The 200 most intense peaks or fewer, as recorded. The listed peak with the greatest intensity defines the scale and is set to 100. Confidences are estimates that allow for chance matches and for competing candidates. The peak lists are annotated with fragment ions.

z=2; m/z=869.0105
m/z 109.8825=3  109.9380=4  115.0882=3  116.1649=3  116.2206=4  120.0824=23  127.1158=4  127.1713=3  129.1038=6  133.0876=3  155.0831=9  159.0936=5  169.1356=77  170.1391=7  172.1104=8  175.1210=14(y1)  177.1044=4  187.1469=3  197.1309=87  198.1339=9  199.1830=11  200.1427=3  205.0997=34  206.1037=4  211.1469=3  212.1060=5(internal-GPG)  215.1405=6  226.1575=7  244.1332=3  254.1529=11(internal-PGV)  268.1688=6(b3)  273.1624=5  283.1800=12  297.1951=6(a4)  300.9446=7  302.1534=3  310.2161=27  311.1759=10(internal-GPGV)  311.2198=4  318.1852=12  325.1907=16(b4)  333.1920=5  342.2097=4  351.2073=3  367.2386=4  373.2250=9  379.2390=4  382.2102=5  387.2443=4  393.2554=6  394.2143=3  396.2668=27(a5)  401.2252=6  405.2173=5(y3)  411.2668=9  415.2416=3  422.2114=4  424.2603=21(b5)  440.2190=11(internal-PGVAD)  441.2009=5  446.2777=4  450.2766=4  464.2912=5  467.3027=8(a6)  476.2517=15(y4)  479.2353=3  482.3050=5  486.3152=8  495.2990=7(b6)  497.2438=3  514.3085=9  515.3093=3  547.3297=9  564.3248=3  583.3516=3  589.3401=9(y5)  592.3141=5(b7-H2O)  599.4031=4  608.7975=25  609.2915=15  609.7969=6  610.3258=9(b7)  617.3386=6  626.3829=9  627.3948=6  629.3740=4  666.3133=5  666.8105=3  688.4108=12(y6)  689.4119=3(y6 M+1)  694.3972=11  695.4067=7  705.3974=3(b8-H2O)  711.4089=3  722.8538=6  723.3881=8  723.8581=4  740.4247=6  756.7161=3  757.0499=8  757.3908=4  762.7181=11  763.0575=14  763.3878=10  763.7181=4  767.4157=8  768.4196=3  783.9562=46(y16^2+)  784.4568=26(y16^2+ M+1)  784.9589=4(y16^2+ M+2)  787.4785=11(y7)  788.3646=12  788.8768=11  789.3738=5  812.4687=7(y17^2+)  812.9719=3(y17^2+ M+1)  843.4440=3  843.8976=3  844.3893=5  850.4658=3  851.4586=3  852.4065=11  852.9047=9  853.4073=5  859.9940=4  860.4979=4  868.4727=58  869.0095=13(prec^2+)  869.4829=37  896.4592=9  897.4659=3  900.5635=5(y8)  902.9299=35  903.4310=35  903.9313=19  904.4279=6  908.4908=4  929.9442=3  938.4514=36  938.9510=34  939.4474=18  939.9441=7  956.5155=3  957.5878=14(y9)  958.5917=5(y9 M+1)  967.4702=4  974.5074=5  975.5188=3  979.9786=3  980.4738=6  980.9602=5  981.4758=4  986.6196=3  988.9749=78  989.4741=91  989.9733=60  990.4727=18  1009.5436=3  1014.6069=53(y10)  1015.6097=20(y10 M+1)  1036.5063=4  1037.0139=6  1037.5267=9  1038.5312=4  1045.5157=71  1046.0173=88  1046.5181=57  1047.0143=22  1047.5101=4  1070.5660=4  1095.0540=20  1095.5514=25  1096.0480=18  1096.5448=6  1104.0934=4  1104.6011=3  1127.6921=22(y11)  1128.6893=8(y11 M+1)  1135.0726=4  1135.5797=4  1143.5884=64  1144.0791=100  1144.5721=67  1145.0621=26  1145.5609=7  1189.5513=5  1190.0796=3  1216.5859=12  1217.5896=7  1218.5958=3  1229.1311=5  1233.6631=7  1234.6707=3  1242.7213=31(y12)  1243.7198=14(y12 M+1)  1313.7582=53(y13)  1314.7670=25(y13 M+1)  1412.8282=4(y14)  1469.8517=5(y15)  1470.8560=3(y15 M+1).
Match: LGPGVADLGGLVVIATER
Confidence: confident, 99%
Mods: none
Theoretical neutral mass: 1735.9832 Da
Precursor error: +13.4 ppm
Cleavages seen: 16 of 17
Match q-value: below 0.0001
Order not fixed by the main ion series: T16-E17
Looks chimeric with: FGLPVITATQMLDSMEENPRPTR [z=3] - 205.0997 b2, 318.1852 b3, 373.2250 y3, 415.2416 b4, 514.3085 b5, 626.3829 y5, 627.3948 b6, 740.4247 y6, 1216.5859 y10

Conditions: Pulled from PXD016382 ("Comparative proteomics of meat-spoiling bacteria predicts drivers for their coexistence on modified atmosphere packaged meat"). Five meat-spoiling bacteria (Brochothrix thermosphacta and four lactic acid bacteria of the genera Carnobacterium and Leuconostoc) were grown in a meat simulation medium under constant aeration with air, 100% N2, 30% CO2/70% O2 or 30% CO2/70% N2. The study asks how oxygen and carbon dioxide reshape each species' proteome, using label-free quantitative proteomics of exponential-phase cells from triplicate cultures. Peptides were generated by digestion with trypsin. The instrument in this experiment was Q Exactive HF-X; ions were fragmented by HCD.